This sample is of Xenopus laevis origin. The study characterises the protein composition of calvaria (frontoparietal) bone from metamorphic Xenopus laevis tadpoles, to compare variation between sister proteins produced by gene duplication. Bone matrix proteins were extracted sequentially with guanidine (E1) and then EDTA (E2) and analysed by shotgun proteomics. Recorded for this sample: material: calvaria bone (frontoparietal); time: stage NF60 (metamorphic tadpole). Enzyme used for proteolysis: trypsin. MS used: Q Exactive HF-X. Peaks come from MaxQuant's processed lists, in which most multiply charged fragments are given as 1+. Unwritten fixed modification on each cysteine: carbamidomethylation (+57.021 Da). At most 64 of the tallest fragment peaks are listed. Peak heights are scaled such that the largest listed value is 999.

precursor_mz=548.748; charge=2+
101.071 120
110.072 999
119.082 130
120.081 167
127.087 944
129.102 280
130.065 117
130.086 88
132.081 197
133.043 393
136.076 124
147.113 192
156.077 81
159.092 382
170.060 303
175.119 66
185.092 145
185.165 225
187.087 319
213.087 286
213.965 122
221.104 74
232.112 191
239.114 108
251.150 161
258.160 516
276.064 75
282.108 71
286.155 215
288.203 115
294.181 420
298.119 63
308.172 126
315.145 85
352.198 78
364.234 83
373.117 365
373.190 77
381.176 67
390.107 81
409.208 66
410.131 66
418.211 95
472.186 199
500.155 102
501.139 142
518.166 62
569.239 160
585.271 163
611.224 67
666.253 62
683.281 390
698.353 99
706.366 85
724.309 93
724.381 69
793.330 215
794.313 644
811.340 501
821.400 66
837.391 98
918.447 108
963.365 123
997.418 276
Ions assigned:
147.113 y(1)
294.181 y(2)
409.208 y(3)
569.239 y(4)
683.281 y(5)
811.340 y(6)
997.418 y(7)
286.155 b(2)
129.102 y(1)-H2O
130.086 y(1)-NH3
666.253 y(5)-NH3
793.330 y(6)-H2O
794.313 y(6)-NH3
258.160 a(2)
390.107 internal NCD
518.166 internal QNCD
101.071 imm(Q)
120.081 imm(F)
133.043 imm(C(cam))
159.092 imm(W)
Rank 1: VWQNCDFK (prob. 0.99)
Mods: only the fixed ones
Calculated monoisotopic mass: 1095.4808 Da
Organism: Xenopus laevis
Measured neutral mass: 1095.481 Da